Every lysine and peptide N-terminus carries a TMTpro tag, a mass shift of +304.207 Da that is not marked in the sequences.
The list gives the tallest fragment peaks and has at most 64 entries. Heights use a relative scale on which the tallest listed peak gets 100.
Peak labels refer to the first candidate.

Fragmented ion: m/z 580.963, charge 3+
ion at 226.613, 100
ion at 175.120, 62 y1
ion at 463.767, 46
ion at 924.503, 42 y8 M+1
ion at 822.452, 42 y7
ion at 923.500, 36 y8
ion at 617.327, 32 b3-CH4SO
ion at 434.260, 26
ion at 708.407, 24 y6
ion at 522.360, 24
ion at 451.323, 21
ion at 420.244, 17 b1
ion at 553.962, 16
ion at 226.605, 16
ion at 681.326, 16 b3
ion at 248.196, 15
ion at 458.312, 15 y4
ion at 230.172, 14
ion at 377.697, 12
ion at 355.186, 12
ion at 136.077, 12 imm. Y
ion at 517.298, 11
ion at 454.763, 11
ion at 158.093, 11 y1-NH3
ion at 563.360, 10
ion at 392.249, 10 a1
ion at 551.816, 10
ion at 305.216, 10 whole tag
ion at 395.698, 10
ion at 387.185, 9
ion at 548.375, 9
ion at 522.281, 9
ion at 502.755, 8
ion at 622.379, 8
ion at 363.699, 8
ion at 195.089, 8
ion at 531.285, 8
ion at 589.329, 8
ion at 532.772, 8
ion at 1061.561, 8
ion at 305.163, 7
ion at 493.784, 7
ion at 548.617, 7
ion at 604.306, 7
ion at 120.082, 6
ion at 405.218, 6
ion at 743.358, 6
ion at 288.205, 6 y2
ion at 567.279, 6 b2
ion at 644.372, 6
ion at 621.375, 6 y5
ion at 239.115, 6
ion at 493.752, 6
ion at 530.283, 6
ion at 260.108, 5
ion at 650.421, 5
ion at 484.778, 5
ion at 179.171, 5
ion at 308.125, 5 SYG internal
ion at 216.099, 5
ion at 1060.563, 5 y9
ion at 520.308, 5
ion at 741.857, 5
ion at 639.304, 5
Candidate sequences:
  DM(ox)NHTNSYGIIR (prob. 99%)
PTMs: oxidation on M2
Molecular formula: C67[13C]7H118N20[15N]2O24S
Bond coverage: 10 of 11
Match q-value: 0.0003
Protein's organism: Mus musculus
Observed mass: 1739.867 Da

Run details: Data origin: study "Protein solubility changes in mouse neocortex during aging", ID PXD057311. The sample was sourced from Mus musculus. Sample details: run type: fraction series; material: neocortex; fraction: basic pH fraction 54. Digest: trypsin. The mass spectrometer used was Orbitrap Exploris 480, with HCD as the fragmentation method.